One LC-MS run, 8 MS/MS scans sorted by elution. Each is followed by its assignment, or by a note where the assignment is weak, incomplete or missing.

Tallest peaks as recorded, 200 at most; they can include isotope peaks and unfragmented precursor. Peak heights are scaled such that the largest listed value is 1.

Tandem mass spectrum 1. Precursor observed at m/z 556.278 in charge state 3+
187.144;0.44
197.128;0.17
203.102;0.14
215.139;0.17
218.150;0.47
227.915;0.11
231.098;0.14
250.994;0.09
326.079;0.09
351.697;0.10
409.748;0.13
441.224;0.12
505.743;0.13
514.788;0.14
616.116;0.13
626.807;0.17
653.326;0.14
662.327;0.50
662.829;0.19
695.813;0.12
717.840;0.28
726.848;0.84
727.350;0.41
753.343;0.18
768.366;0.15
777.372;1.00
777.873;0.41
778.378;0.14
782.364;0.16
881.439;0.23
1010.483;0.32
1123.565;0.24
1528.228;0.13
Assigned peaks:
| m/z | ion |
|---|---|
| 218.150 | y2 +AK |
| 753.343 | y6 |
| 881.439 | y7 +K |
| 441.224 | y7²⁺ |
| 1010.483 | y8 +E |
| 505.743 | y8²⁺ |
| 1123.565 | y9 +I |
| 626.807 | y10²⁺ +E |
| 662.327 | y11²⁺ +A |
| 726.848 | y12²⁺ +E |
| 777.372 | y13²⁺ +T |
| 215.139 | b2 +LT |
| 653.326 | y11-H2O²⁺ |
| 717.840 | y12-H2O²⁺ |
| 197.128 | b2-H2O |
| 187.144 | a2 |
| 203.102 | internal TE-CO |
| 231.098 | internal TE |
| 662.829 | y11²⁺ iso1 |
| 727.350 | y12²⁺ iso1 |
| 777.873 | y13²⁺ iso1 |
| 778.378 | y13²⁺ iso2 |
Possible sequences: {"LTEAEIEKM(+31.99)KEDAK": "85%", "something unlisted": "15%"}
Chemical formula: C69H119N17O28S; Calculated monoisotopic mass: 1665.8131 Da; Bonds covered: 9 of 13; Precursor neutral mass: 1665.812 Da

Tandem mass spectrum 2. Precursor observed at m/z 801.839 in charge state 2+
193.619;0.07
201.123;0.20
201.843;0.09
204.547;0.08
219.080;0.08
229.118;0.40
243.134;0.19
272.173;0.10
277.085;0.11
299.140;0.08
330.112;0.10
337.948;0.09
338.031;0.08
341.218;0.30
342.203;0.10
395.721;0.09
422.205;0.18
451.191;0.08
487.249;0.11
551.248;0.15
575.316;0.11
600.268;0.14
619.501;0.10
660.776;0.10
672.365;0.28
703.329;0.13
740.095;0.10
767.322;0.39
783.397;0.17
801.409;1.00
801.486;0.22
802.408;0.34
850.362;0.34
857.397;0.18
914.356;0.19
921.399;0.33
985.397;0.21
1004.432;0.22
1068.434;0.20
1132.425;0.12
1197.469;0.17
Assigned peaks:
| m/z | ion |
|---|---|
| 914.356 | y7 |
| 985.397 | y8 +A |
| 1132.425 | y9 +M(+15.99) |
| 229.118 | b2 +LD |
| 342.203 | b3 +L |
| 921.399 | b8 |
| 1068.434 | y9-CH4SO |
| 1197.469 | y10-CH4SO |
| 600.268 | b5-H2O |
| 201.123 | a2 |
Possible sequences: {"LDLEM(+15.99)AMTDEM(+31.99)QK": "50%", "LDLEMAM(+31.99)TDEM(+15.99)QK": "25%", "LDLEM(+15.99)AM(+31.99)TDEMQK": "15%"}
The peaks do not settle the modification site.
Precursor neutral mass: 1601.663 Da

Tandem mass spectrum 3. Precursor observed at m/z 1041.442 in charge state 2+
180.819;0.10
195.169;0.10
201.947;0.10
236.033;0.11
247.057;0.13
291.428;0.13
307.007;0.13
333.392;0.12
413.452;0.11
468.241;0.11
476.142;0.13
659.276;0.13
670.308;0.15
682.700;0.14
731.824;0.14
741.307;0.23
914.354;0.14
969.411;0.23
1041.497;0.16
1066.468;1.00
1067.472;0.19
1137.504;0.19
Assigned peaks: none made
Possible sequences: unassigned
Precursor neutral mass: 2080.869 Da

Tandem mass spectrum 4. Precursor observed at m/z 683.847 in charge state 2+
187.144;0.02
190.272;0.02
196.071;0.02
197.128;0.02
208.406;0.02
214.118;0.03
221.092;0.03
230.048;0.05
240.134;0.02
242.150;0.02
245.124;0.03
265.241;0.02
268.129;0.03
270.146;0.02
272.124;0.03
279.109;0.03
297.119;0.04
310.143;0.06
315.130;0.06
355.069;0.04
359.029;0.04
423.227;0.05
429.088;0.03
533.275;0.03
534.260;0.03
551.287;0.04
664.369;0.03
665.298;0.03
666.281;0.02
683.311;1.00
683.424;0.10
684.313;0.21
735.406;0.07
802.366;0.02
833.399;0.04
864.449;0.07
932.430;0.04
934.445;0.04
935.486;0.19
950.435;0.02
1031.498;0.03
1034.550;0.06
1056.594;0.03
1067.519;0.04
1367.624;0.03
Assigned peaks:
| m/z | ion |
|---|---|
| 310.143 | y2 +M(+31.99)K |
| 423.227 | y3 +L |
| 551.287 | y4 +Q |
| 664.369 | y5 +L |
| 735.406 | y6 +A |
| 864.449 | y7 +E |
| 935.486 | y8 +A |
| 1034.550 | y9 +V |
| 533.275 | y4-H2O |
| 534.260 | y4-NH3 |
| 315.130 | b4-H2O |
| 242.150 | internal LQ |
| 272.124 | internal AEA |
Possible sequences: {"GSSTVAEALQLM(+31.99)K": "90%"}
Chemical formula: C56H99N15O22S; Calculated monoisotopic mass: 1365.6810 Da; Bonds covered: 8 of 12; Precursor neutral mass: 1365.679 Da

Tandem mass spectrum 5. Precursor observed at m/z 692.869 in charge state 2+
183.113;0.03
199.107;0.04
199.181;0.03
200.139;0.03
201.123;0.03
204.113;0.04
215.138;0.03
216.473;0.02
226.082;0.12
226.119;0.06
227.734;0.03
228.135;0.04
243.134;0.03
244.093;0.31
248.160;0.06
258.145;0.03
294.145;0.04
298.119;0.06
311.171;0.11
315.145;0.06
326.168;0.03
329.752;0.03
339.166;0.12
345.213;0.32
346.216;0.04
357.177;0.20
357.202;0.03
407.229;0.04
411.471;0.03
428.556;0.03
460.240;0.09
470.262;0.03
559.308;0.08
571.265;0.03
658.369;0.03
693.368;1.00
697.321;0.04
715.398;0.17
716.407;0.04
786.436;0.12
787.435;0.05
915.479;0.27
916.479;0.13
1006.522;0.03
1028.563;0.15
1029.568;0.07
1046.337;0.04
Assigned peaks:
| m/z | ion |
|---|---|
| 248.160 | y2 +TK |
| 345.213 | y3 +P |
| 460.240 | y4 +D |
| 559.308 | y5 +V |
| 715.398 | y7 +GV |
| 786.436 | y8 +A |
| 915.479 | y9 +E |
| 1028.563 | y10 +I |
| 244.093 | b2 +EN |
| 357.177 | b3 +L |
| 470.262 | b4 +I |
| 226.082 | b2-H2O |
| 339.166 | b3-H2O |
| 199.107 | internal PT |
| 200.139 | internal NL-CO |
| 215.138 | internal IE-CO |
| 228.135 | internal NL |
| 243.134 | internal IE |
| 346.216 | y3 iso1 |
| 716.407 | y7 iso1 |
| 787.435 | y8 iso1 |
| 916.479 | y9 iso1 |
| 1029.568 | y10 iso1 |
Possible sequences: {"ENLIEAGVVDPTK": "99%"}
Chemical formula: C60H101N15O22; Calculated monoisotopic mass: 1383.7246 Da; Bonds covered: 9 of 12; Precursor neutral mass: 1383.723 Da; Cleavage: one end was not made by the enzyme

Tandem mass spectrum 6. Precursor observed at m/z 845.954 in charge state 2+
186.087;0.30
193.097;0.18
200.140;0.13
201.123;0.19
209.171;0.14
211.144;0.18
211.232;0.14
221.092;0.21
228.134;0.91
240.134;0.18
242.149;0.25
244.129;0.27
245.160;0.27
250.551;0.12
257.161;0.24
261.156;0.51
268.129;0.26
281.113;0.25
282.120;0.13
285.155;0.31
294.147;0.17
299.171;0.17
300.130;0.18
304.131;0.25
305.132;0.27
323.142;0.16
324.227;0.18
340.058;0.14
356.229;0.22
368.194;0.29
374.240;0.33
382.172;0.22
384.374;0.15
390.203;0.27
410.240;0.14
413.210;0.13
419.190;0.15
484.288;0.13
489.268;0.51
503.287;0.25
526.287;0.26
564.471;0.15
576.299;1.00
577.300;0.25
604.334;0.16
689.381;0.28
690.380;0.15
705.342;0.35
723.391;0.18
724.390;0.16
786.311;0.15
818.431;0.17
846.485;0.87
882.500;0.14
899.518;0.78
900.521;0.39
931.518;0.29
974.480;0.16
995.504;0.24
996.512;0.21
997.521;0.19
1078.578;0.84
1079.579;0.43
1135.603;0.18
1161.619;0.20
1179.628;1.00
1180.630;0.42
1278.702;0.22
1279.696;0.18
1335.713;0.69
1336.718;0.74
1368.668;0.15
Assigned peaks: none made
Possible sequences: no confident match
Precursor neutral mass: 1689.893 Da

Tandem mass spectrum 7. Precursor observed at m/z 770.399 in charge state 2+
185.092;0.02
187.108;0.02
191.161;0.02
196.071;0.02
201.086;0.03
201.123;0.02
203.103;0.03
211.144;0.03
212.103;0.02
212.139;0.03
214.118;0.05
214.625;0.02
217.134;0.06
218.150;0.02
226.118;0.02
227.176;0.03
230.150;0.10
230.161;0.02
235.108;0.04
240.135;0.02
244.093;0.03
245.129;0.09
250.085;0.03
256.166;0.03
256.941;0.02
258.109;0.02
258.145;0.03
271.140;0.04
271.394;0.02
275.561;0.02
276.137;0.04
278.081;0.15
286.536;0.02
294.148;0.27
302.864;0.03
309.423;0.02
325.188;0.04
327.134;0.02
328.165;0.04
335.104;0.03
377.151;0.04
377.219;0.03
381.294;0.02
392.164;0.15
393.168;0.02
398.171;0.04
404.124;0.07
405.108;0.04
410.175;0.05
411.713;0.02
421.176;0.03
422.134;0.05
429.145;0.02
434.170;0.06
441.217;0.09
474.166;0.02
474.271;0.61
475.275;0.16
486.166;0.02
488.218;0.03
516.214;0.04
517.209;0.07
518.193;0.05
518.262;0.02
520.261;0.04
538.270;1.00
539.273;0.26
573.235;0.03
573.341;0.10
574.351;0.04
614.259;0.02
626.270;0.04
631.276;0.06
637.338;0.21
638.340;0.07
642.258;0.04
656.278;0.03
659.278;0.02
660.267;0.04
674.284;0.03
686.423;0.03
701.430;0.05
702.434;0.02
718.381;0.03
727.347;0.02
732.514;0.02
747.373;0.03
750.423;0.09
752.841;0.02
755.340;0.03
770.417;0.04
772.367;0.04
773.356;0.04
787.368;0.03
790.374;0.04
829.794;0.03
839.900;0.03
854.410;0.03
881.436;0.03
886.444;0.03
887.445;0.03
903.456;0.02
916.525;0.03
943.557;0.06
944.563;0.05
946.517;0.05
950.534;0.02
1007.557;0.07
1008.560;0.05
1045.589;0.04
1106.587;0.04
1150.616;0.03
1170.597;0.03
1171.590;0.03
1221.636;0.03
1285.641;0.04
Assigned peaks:
| m/z | ion |
|---|---|
| 294.148 | y2 +M(+15.99)K |
| 441.217 | y3 +F |
| 538.270 | y4 +P |
| 637.338 | y5 +V |
| 750.423 | y6 +I |
| 950.534 | y8 +SL |
| 1007.557 | y9 +G |
| 1170.597 | y10 +M(+31.99) |
| 256.166 | b3 +VGV |
| 790.374 | b8 |
| 903.456 | b9 +I |
| 230.150 | y2-CH4SO |
| 276.137 | y2-H2O |
| 377.219 | y3-CH4SO |
| 474.271 | y4-CH4SO |
| 520.261 | y4-H2O |
| 573.341 | y5-CH4SO |
| 686.423 | y6-CH4SO |
| 943.557 | y9-CH4SO |
| 1106.587 | y10-CH4SO |
| 516.214 | b5-NH3 |
| 573.235 | b6-NH3 |
| 659.278 | b7-H2O |
| 660.267 | b7-NH3 |
| 772.367 | b8-H2O |
| 773.356 | b8-NH3 |
| 240.135 | internal GSL-H2O |
| 258.145 | internal GSL |
| 271.140 | internal GVN |
| 335.104 | internal NM(+31.99)G |
| 377.151 | internal VNM(+31.99) |
| 392.164 | internal PFM(+15.99) |
| 421.176 | internal M(+31.99)GSL |
| 422.134 | internal NM(+31.99)GS |
| 434.170 | internal GVNM(+31.99) |
| 393.168 | internal PFM(+15.99) iso1 |
| 475.275 | y4-CH4SO iso1 |
| 539.273 | y4 iso1 |
| 638.340 | y5 iso1 |
| 944.563 | y9-CH4SO iso1 |
| 1008.560 | y9 iso1 |
| 1171.590 | y10 iso1 |
Possible sequences: {"VGVNM(+31.99)GSLIVPFM(+15.99)K": "90%"}
Chemical formula: C68H114N16O20S2; Calculated monoisotopic mass: 1538.7837 Da; Bonds covered: 9 of 13; Precursor neutral mass: 1538.783 Da

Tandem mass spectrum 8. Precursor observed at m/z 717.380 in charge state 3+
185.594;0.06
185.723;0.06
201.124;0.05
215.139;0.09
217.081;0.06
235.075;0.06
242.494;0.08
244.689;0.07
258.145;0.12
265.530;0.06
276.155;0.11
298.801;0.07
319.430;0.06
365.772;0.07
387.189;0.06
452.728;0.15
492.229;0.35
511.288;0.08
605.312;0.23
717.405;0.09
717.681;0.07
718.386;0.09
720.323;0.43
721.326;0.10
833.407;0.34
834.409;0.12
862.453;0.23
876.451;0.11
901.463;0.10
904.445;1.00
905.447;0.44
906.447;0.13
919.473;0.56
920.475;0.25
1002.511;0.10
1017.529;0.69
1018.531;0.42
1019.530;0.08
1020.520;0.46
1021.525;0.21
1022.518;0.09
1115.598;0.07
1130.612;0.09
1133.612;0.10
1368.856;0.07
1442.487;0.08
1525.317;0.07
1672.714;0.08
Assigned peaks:
| m/z | ion |
|---|---|
| 276.155 | y2 +EK |
| 492.229 | y4 +SE |
| 605.312 | y5 +I |
| 862.453 | y8 +GTV |
| 919.473 | y9 +G |
| 1020.520 | y10 +T |
| 1133.612 | y11 +L |
| 720.323 | b6 |
| 833.407 | b7 +I |
| 904.445 | b8 +A |
| 452.728 | b8²⁺ |
| 1017.529 | b9 +I |
| 1130.612 | b10 +L |
| 1002.511 | b19²⁺ |
| 258.145 | y2-H2O |
| 387.189 | y3-H2O |
| 901.463 | y9-H2O |
| 1115.598 | y11-H2O |
| 876.451 | a8 |
| 201.124 | internal TV |
| 215.139 | internal LT |
| 217.081 | internal SE |
| 235.075 | internal AM(+31.99) |
| 721.326 | b6 iso1 |
| 834.409 | b7 iso1 |
| 905.447 | b8 iso1 |
| 906.447 | b8 iso2 |
| 920.475 | y9 iso1 |
| 1018.531 | b9 iso1 |
| 1019.530 | b9 iso2 |
| 1021.525 | y10 iso1 |
Possible sequences: {"KAM(+31.99)LEDIAILTGGTVISEEK": "85%", "something unlisted": "15%"}
Chemical formula: C92H160N22O34S; Calculated monoisotopic mass: 2149.1188 Da; Bonds covered: 11 of 19; Precursor neutral mass: 2149.118 Da

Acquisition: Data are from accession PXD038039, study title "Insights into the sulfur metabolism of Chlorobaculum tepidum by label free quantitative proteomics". The sample was prepared from Chlorobaculum tepidum TLS. Conditions of this sample: material: extracellular sulfur globules; time: 20 hours post incubation. Proteins were digested with trypsin. Fragmentation: HCD.